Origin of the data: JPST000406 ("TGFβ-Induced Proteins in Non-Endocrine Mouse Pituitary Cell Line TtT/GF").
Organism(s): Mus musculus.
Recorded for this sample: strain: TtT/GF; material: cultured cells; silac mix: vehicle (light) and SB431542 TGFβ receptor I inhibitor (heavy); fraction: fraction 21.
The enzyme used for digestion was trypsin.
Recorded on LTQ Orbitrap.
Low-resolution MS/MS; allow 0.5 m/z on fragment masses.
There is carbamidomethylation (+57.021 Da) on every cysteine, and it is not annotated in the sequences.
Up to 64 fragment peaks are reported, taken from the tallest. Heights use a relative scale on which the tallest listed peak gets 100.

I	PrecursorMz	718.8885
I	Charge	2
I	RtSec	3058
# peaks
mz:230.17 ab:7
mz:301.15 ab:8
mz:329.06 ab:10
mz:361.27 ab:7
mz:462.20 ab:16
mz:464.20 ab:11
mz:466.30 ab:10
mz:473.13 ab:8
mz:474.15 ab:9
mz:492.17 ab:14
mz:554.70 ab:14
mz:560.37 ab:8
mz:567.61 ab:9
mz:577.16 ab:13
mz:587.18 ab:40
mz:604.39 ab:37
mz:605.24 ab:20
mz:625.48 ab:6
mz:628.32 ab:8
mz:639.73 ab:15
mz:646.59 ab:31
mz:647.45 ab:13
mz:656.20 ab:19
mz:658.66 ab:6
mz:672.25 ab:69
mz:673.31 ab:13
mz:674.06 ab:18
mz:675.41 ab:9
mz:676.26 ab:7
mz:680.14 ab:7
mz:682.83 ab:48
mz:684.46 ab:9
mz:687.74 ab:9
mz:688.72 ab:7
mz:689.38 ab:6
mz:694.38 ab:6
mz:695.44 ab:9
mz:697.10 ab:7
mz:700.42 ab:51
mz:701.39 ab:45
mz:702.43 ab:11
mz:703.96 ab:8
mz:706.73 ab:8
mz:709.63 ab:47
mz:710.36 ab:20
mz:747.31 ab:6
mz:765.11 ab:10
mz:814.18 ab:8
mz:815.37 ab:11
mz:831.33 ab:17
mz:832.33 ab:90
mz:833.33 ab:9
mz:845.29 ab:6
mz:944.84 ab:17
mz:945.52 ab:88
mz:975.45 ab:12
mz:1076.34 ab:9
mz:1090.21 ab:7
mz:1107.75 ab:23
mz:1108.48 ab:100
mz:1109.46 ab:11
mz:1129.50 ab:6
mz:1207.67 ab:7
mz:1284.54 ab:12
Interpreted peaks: 230.17 [b3], 301.15 [a4], 329.06 [b4], 361.27 [y3], 462.20 [y4], 464.20 [a5], 473.13 [y8++], 474.15 [b5-H2O], 492.17 [b5], 554.70 [y9++], 587.18 [b6-H2O], 604.39 [y10++], 639.73 [y11++], 672.25 [y6], 673.31 [y6 isotope], 709.63 [p-H2O++], 747.31 [b7-H2O], 815.37 [y7-NH3], 832.33 [y7], 833.33 [y7 isotope], 845.29 [b8-NH3], 945.52 [y8], 975.45 [b9], 1076.34 [b10], 1108.48 [y9], 1109.46 [y9 isotope], 1129.50 [b11-H2O], 1207.67 [y10], 1284.54 [b12]
What it could be:
1. TGAVYLCPLTAHK(+6.02) (0.99)
Modified residues: a heavy SILAC label on K13
Precursor mass error: +2.5 ppm
Intensity explained: 58%
Bond coverage: 9 of 12
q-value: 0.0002
Precursor neutral mass: 1435.762 Da
Residues whose order the peaks leave open: T1-G2, P8-L9, A11-H12